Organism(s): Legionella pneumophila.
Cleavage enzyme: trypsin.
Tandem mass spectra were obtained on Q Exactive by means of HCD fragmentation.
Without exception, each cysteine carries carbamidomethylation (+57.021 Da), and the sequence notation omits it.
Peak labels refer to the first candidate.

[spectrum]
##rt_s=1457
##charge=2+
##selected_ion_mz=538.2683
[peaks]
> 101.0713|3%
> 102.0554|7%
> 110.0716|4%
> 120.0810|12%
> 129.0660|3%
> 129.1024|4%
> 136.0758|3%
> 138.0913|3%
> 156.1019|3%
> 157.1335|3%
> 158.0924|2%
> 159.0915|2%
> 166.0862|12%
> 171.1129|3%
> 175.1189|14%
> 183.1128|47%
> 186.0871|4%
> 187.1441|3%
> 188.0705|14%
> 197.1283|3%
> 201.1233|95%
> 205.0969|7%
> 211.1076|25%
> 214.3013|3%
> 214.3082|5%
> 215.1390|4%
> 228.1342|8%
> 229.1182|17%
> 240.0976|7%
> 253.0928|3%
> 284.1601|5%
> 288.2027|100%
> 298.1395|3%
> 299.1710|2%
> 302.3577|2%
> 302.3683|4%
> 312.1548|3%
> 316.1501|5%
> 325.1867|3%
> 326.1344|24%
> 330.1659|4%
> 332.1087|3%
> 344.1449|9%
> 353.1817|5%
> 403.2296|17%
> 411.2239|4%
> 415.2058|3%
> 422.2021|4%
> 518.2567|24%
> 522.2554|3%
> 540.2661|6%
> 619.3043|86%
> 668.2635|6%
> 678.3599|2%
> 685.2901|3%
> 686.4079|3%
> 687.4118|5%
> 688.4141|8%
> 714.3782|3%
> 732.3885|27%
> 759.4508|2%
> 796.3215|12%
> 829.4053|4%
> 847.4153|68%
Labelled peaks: 102.0554 a1+; 158.0924 y1-NH3+; 175.1189 y1+; 187.1441 int. LT-CO; 197.1283 int. LT-H2O; 201.1233 a2+; 211.1076 b2-H2O+; 215.1390 int. LT; 229.1182 b2+; 288.2027 y2+; 312.1548 int. DLT-H2O; 316.1501 a3+; 326.1344 b3-H2O+; 330.1659 int. DLT; 332.1087 int. TDD; 344.1449 b3+; 403.2296 y3+; 415.2058 y7-H2O++; 518.2567 y4+; 540.2661 b5-H2O+; 619.3043 y5+; 714.3782 y6-H2O+; 732.3885 y6+; 829.4053 y7-H2O+; 847.4153 y7+
Top candidate: EVDLTDDIR (prob. 0.99)
PTMs: none
Mass error: +2.5 ppm
Share of listed intensity explained: 71%
Backbone bonds with an ion: 7 of 8
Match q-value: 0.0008
Protein: LPS-assembly protein LptD (lptD, Q5ZYR4)
Residues: 37-45
Protein's organism: Legionella pneumophila
Precursor neutral mass: 1074.522 Da
Order not shown by the fragments: E1-V2